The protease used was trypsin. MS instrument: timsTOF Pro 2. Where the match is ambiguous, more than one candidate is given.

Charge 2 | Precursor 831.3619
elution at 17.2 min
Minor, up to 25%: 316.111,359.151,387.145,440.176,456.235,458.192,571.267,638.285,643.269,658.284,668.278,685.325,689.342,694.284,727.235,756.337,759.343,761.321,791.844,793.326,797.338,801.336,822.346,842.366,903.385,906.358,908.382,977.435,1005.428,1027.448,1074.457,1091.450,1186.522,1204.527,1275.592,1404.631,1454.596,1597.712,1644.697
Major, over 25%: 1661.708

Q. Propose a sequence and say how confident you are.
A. AADEALNAM[+15.9949]TSN[+0.9840]GSHR
Estimated probability: 0.98

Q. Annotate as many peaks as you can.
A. 456.235 [y4], 658.284 [y6 +SN[+0.9840]], 759.343 [y7 +T], 906.358 [y8 +M[+15.9949]], 1204.527 [y11 +LNA], 1275.592 [y12 +A], 638.285 [y12^2], 1404.631 [y13 +E], 387.145 [b4], 458.192 [b5 +A], 571.267 [b6 +L], 685.325 [b7 +N], 756.337 [b8 +A], 903.385 [b9 +M[+15.9949]], 1091.450 [b11 +TS], 842.366 [y8-CH4SO], 1027.448 [y10-CH4SO], 1186.522 [y11-H2O], 694.284 [y13-NH3^2], 440.176 [b5-H2O], 668.278 [b7-NH3], 1074.457 [b11-NH3], 359.151 [a4], 822.346 [precursor-H2O^2], 1661.708 [precursor], 316.111 [int(ADE)]

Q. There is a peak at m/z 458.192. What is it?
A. Ion b5 is the peak at m/z 458.192: the first 5 residues (AADEA), charge 1+.

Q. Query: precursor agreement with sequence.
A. Expected m/z 831.3628; deviation -1.1 ppm.

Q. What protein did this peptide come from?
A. Stromal interaction molecule 1 (STIM1, Q13586), residues 543 to 558.